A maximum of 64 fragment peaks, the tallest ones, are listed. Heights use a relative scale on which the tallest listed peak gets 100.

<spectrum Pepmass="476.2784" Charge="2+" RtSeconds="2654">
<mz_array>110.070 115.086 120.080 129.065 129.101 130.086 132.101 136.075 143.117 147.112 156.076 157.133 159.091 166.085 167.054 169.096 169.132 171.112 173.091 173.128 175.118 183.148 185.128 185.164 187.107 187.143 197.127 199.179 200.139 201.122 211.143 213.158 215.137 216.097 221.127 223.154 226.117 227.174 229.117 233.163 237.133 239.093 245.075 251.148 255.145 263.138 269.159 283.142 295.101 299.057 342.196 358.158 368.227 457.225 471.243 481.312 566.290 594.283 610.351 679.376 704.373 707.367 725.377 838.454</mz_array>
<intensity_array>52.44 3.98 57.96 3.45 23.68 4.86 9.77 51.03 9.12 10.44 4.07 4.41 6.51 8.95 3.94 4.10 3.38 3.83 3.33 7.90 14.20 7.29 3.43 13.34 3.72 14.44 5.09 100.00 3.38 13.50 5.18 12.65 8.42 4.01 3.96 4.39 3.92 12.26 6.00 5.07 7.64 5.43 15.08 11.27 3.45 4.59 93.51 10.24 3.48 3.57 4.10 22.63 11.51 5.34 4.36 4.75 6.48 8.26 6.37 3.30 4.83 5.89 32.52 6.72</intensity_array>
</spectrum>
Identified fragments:
- y1 +L, 132.101
- y2 +H, 269.159
- y3 +V, 368.227
- y4 +L, 481.312
- y5 +E, 610.351
- y6 +D, 725.377
- y7 +I, 838.454
- b2 +LI, 227.174
- b3 +D, 342.196
- b4 +E, 471.243
- y2-H2O, 251.148
- y6-H2O, 707.367
- a2, 199.179
- internal-LV-CO, 185.164
- internal-ID-CO, 201.122
- internal-LV, 213.158
- internal-ID, 229.117
- internal-VH, 237.133
- internal-DE, 245.075
- internal-IDE, 358.158
- internal-DELV, 457.225
- immonium H, 110.070
Peptide: LIDELVHL
P(correct): 99%
Theoretical neutral mass: 950.5437 Da
Intensity explained: 56%
Cleavages seen: 7 of 7
Observed mass: 950.542 Da
Order taken from the database: none

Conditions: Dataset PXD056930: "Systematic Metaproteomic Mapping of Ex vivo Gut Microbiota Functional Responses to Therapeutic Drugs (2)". Recorded for this sample: organism: human gut metagenome; material: feces (ex vivo cultured gut microbiota). Cleavage enzyme: trypsin. MS2 spectra: HCD, acquired on Orbitrap Exploris 480.